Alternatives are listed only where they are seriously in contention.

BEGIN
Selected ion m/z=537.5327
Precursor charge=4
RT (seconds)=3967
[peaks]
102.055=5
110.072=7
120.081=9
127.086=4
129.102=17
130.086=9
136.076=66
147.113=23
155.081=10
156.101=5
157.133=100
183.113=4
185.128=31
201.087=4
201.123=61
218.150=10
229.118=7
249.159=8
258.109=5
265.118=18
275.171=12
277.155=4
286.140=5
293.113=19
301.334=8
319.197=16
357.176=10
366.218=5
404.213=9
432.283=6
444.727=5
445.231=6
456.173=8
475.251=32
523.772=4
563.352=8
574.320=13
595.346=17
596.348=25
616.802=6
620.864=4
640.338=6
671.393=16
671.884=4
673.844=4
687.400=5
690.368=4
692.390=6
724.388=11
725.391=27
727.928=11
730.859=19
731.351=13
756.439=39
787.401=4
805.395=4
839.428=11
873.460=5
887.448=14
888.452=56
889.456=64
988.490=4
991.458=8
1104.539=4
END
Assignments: 147.11 = y1 +K | 218.15 = y2 +A | 275.17 = y3 +G | 404.21 = y4 +E | 475.25 = y5 +A | 574.32 = y6 +V | 687.40 = y7 +L | 873.46 = y9 +GE | 988.49 = y10 +N(deam) | 839.43 = y16^2 | 640.34 = y19^3 +GAI | 229.12 = b2 +DI | 286.14 = b3 +G | 357.18 = b4 +A | 730.86 = b14^2 | 787.40 = b15^2 +L | 129.10 = y1-H2O | 130.09 = y1-NH3 | 201.12 = a2 | 258.11 = internal AEG | 690.37 = internal PRVHAE | 102.06 = E immonium | 110.07 = H immonium
Likeliest peptide: DIGAIPRVHAEN(deam)GELVAEGAK
Posterior probability: 90%
Modified residues: deamidation on N12
Calculated mass: 2146.1018 Da
Error: -0.1 ppm
Matched intensity: 29%
Species: Mus musculus
Precursor neutral mass: 2146.102 Da

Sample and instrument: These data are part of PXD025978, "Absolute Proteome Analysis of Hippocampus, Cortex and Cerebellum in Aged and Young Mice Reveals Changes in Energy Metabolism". The sample material stems from Mus musculus. Sample conditions: strain: C57BL/10J; extract: SDS lysate, MED FASP LysC and trypsin digest. Proteins were cut into peptides with trypsin. Acquired on Q Exactive HF with HCD.